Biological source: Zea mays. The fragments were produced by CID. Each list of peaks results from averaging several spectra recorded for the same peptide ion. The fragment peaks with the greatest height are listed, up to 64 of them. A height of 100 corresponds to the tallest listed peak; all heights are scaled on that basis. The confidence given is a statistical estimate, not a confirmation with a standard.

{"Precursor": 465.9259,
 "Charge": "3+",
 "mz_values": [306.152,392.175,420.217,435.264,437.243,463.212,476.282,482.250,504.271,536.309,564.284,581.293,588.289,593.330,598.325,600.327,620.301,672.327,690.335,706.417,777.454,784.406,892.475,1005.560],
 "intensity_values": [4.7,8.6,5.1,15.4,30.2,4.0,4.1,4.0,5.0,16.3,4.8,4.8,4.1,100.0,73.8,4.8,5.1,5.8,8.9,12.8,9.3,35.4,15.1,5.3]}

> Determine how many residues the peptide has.
13 residues.

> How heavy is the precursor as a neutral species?
The calculation (m/z − 1.00728) × 3 returns 1394.756 Da.

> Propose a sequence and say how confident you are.
AGVYLDALGVYVR (0.99)

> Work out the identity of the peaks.
| m/z | ion |
|---|---|
| 392.18 | internal-YLD |
| 420.22 | y(3)-NH3 |
| 437.24 | y(3) |
| 463.21 | internal-YLDA |
| 476.28 | a(5) |
| 504.27 | b(5) |
| 536.31 | y(4) |
| 593.33 | y(5) |
| 672.33 | b(7)-H2O |
| 690.34 | b(7) |
| 706.42 | y(6) |
| 777.45 | y(7) |
| 892.48 | y(8) |
| 1005.56 | y(9) |

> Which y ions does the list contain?
y3, y4, y5, y6, y7, y8 and y9.

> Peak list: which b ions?
b5 and b7.

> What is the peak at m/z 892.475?
m/z 892.475 is y(8): the last 8 residues (DALGVYVR), charge 1+.

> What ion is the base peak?
The peak at m/z 593.330 comes from y(5), that is, the last 5 residues (GVYVR), charge 1+.